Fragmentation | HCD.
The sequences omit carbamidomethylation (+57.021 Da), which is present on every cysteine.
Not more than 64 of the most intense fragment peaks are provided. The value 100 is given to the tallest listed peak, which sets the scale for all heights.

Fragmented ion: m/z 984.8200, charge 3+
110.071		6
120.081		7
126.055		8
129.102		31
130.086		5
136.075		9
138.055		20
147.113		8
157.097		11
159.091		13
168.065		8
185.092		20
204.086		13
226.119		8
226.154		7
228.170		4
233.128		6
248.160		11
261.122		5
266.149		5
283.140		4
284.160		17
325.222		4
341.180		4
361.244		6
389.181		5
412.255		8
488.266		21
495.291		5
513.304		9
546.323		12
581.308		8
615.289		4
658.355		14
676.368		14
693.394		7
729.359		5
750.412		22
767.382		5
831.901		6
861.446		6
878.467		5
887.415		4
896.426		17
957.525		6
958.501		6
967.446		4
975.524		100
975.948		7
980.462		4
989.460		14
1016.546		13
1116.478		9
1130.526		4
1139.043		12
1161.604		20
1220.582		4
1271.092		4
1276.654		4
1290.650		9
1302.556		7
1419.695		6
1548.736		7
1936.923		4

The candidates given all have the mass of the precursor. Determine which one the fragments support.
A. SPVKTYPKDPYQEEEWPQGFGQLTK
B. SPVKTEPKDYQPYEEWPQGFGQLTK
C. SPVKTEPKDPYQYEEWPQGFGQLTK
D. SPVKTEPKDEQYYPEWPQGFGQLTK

SPVKTYPKDPYQEEEWPQGFGQLTK, option A.

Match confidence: 99%
Labelled peaks:
y9 975.524
y1-H2O 129.102
y7 750.412
y9 2+ 488.266
y10 1161.604
b2 185.092
b15 2+ 896.426
b3 284.160
b6 676.368
b16 2+ 989.460
b6-H2O 658.355
b9 1016.546
W immonium 159.091
y19 2+ 1139.043
y5 546.323
y2 248.160
a2 157.097
Y immonium 136.075
y11 1290.650
b5 513.304
b4 412.255
y10 2+ 581.308
y1 147.113
int. PQ 226.119
y6 693.394
int. PK 226.154
y13 1548.736
F immonium 120.081
int. YP-CO 233.128
b14 2+ 831.901
y3 361.244
y9-NH3 958.501
y12 1419.695
y9-H2O 957.525
y8-NH3 861.446
b3-H2O 266.149
int. YP 261.122
int. PYQ 389.181
int. PKDPYQ 729.359
b5-H2O 495.291
y1-NH3 130.086
y8 878.467
b13 2+ 767.382
b15-H2O 2+ 887.415
y21 2+ 1271.092
y16 1936.923
y20 2+ 1220.582
b16-H2O 2+ 980.462
b19 2+ 1130.526
int. PQGFGQ 615.289
int. PVK 325.222
int. PKD 341.180
int. PQG 283.140
int. VK 228.170
b11 1276.654